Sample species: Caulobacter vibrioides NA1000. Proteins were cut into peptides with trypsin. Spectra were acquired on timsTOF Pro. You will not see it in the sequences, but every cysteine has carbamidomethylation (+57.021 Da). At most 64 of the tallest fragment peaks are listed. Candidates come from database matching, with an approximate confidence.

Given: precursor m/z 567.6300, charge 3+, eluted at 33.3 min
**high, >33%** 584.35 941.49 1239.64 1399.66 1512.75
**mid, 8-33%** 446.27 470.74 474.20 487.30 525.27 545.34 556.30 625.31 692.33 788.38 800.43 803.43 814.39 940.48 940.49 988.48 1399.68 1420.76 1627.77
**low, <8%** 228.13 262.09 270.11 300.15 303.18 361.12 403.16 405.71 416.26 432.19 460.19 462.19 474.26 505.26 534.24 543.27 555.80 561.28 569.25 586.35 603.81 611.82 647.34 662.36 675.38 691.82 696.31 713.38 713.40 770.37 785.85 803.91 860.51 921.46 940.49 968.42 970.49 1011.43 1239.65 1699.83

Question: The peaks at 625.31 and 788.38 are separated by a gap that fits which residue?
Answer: The spacing of 163.07 matches tyrosine (Y), whose residue mass is 163.06.

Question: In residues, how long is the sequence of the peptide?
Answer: Its length is 15 residues.

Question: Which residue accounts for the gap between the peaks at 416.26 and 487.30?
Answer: Gap of 71.04 observed, consistent with residue mass 71.04 for alanine (A).

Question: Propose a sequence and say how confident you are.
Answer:
  MAAHITYLSEPALQR (almost certain, 99%)

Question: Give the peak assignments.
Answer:
y(2)	303.18
y(3)	416.26
y(4)	487.30
y(5)	584.35
y(6)	713.40
y(7)	800.43
b(6)	625.31
b(7)	788.38
b(9)	988.48
b(7)-H2O	770.37
b(9)-H2O	970.49
Another precursor seems to contribute: ADLCEAVHEEVGLTR (3+), giving b(3) 300.15, y(4) 446.27, b(4) 460.19, y(5) 545.34, y(7) 803.43, y(8) 940.48, y(11) 1239.64, y(12) 1399.66, y(13) 1512.75, y(14) 1627.77